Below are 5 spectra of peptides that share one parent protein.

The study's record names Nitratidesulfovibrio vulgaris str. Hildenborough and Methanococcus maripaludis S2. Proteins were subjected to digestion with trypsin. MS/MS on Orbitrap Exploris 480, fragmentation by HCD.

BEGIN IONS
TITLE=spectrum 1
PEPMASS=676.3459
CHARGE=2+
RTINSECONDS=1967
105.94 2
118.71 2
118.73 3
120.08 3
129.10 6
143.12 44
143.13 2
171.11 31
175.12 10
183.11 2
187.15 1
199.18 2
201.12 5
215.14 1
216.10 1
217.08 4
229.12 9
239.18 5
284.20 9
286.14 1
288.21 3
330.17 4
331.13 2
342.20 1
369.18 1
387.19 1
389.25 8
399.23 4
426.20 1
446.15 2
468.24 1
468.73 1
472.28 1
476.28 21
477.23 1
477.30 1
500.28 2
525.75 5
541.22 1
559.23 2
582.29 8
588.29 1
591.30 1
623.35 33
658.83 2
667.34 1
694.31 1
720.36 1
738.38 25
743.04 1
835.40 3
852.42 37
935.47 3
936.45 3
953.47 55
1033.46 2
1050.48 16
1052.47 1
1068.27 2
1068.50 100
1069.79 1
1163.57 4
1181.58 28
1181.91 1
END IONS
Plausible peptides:
1. GLLDTNDFSTLR 99%
Peaks accounted for: 120.08 -> immonium F; 143.12 -> a_2; 171.11 -> b_2; 175.12 -> y_1; 201.12 -> internal LD-CO; 216.10 -> internal TN; 217.08 -> internal DT; 229.12 -> internal LD; 284.20 -> b_3; 288.21 -> y_2; 330.17 -> internal LDT; 331.13 -> internal DTN; 342.20 -> internal LLD; 389.25 -> y_3; 399.23 -> b_4; 446.15 -> internal DTND; 468.24 -> y_8-H2O++; 468.73 -> y_8-NH3++; 472.28 -> a_5; 476.28 -> y_4; 500.28 -> b_5; 525.75 -> y_9-H2O++; 582.29 -> y_10-H2O++; 591.30 -> y_10++; 623.35 -> y_5; 667.34 -> precursor-H2O++; 720.36 -> y_6-H2O; 738.38 -> y_6; 835.40 -> y_7-NH3; 852.42 -> y_7; 935.47 -> y_8-H2O; 936.45 -> y_8-NH3; 953.47 -> y_8; 1050.48 -> y_9-H2O; 1068.50 -> y_9; 1163.57 -> y_10-H2O; 1181.58 -> y_10

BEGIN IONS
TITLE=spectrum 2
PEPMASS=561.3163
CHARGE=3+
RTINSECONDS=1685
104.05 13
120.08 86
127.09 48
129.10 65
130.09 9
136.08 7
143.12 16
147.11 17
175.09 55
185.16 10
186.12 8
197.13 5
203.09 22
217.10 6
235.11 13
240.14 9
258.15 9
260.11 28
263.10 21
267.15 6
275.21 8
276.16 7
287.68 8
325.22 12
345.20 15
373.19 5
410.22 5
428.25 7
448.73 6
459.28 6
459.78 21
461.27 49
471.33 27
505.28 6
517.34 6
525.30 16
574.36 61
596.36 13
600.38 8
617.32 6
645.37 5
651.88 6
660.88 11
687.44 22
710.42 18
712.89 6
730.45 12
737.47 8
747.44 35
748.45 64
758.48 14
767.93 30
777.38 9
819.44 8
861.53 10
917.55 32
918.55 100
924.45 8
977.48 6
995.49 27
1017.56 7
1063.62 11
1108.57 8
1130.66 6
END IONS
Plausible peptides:
1. FDVEKGTFAILGKEK 90%
Peaks accounted for: 120.08 -> immonium F; 129.10 -> y_1-H2O; 130.09 -> y_1-NH3; 147.11 -> y_1; 235.11 -> a_2; 258.15 -> y_2-H2O; 263.10 -> b_2; 276.16 -> y_2; 287.68 -> y_5++; 428.25 -> internal LGKE; 461.27 -> y_4; 574.36 -> y_5; 596.36 -> y_11++; 651.88 -> y_12-H2O++; 660.88 -> y_12++; 687.44 -> y_6; 710.42 -> y_13++; 758.48 -> y_7; 767.93 -> y_14++; 777.38 -> b_7; 924.45 -> b_8; 977.48 -> b_9-H2O; 995.49 -> b_9; 1063.62 -> y_10; 1108.57 -> b_10

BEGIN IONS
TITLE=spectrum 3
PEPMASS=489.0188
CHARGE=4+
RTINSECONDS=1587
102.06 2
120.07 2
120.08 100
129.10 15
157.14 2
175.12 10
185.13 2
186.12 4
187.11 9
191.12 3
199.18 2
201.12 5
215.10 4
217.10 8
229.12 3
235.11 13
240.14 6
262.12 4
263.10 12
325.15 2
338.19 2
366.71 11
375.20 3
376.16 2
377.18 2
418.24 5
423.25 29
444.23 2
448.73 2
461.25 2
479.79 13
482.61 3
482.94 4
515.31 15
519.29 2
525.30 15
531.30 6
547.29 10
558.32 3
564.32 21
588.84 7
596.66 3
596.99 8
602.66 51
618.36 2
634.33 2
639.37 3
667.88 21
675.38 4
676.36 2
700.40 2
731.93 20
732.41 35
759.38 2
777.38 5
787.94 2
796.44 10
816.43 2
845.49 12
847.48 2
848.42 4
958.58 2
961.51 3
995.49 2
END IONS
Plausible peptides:
1. FDVEKGTFAILGKEKDR 99%
Peaks accounted for: 102.06 -> immonium E; 120.08 -> immonium F; 157.14 -> internal AI-CO; 175.12 -> y_1; 185.13 -> internal AI; 186.12 -> internal KG; 187.11 -> internal DV-CO; 201.12 -> internal VE-CO; 215.10 -> internal DV; 229.12 -> internal VE; 235.11 -> a_2; 263.10 -> b_2; 338.19 -> y_5++; 366.71 -> y_6++; 377.18 -> internal GTFA; 418.24 -> y_3; 423.25 -> y_7++; 479.79 -> y_8++; 515.31 -> y_9++; 531.30 -> y_14+++; 547.29 -> y_4; 564.32 -> y_15+++; 588.84 -> y_10++; 602.66 -> y_16+++; 639.37 -> y_11++; 667.88 -> y_12++; 675.38 -> y_5; 731.93 -> y_13++; 777.38 -> b_7; 796.44 -> y_14++; 845.49 -> y_7; 958.58 -> y_8; 995.49 -> b_9

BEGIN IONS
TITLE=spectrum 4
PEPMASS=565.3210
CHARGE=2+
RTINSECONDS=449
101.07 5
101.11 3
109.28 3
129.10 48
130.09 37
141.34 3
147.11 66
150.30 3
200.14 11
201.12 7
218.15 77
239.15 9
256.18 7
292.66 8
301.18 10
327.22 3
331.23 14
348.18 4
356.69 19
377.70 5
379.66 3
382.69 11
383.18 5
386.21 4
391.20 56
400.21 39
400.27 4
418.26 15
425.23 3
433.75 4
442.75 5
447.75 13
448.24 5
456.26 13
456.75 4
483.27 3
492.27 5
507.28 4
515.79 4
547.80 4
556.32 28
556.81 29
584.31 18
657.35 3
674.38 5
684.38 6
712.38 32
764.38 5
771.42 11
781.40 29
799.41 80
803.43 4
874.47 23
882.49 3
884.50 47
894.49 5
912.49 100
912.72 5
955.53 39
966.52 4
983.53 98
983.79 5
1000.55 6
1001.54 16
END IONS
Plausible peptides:
1. VRAEQQSLAK 99%
Peaks accounted for: 101.07 -> immonium Q; 101.11 -> immonium K; 129.10 -> y_1-H2O; 130.09 -> y_1-NH3; 147.11 -> y_1; 200.14 -> y_2-H2O; 201.12 -> y_2-NH3; 218.15 -> y_2; 239.15 -> b_2-NH3; 256.18 -> b_2; 292.66 -> b_5++; 327.22 -> b_3; 331.23 -> y_3; 348.18 -> b_6-NH3++; 356.69 -> b_6++; 391.20 -> b_7-H2O++; 400.21 -> b_7++; 418.26 -> y_4; 447.75 -> b_8-H2O++; 448.24 -> b_8-NH3++; 456.26 -> b_4; 456.75 -> b_8++; 492.27 -> b_9++; 507.28 -> y_9-NH3++; 515.79 -> y_9++; 556.32 -> precursor-H2O++; 556.81 -> precursor-NH3++; 584.31 -> b_5; 674.38 -> y_6; 684.38 -> a_6; 712.38 -> b_6; 771.42 -> a_7; 781.40 -> b_7-H2O; 799.41 -> b_7; 803.43 -> y_7; 874.47 -> y_8; 884.50 -> a_8; 894.49 -> b_8-H2O; 912.49 -> b_8; 955.53 -> a_9; 983.53 -> b_9

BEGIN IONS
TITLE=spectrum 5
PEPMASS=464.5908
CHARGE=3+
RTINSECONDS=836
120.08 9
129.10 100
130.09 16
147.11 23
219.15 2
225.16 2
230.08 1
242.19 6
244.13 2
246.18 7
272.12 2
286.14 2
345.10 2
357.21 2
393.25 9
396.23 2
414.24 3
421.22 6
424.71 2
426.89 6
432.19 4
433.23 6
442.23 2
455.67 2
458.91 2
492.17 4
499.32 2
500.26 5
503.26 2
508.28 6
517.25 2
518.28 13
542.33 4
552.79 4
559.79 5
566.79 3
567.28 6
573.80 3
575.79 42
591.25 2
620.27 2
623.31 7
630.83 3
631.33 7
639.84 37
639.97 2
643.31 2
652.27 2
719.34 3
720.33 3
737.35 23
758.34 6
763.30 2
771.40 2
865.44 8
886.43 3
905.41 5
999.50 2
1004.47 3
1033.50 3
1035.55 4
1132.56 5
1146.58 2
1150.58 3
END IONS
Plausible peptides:
1. LKDGLKNDDFVK 99%
Peaks accounted for: 120.08 -> immonium F; 129.10 -> y_1-H2O; 130.09 -> y_1-NH3; 147.11 -> y_1; 225.16 -> b_2-NH3; 230.08 -> internal ND; 242.19 -> b_2; 244.13 -> internal KD; 246.18 -> y_2; 286.14 -> internal DGL; 345.10 -> internal NDD; 357.21 -> b_3; 393.25 -> y_3; 396.23 -> b_4-H2O; 414.24 -> b_4; 424.71 -> y_7-NH3++; 426.89 -> y_11+++; 433.23 -> y_7++; 458.91 -> precursor-NH3+++; 492.17 -> internal NDDF; 500.26 -> b_9++; 508.28 -> y_4; 518.28 -> y_9++; 566.79 -> y_10-H2O++; 567.28 -> y_10-NH3++; 573.80 -> b_10++; 575.79 -> y_10++; 623.31 -> y_5; 630.83 -> y_11-H2O++; 631.33 -> y_11-NH3++; 639.84 -> y_11++; 719.34 -> y_6-H2O; 720.33 -> y_6-NH3; 737.35 -> y_6; 865.44 -> y_7; 1035.55 -> y_9; 1132.56 -> y_10-H2O; 1146.58 -> b_10; 1150.58 -> y_10

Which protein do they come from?
Type 2 DNA topoisomerase 6 subunit A (top6A, Q6LXB5, Methanococcus maripaludis).

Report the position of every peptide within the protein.
FDVEKGTFAILGKEK (99-113), FDVEKGTFAILGKEKDR (99-115), GLLDTNDFSTLR (137-148), LKDGLKNDDFVK (359-370), VRAEQQSLAK (387-396).

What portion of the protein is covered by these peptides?
51 of 419 amino acid residues (12%).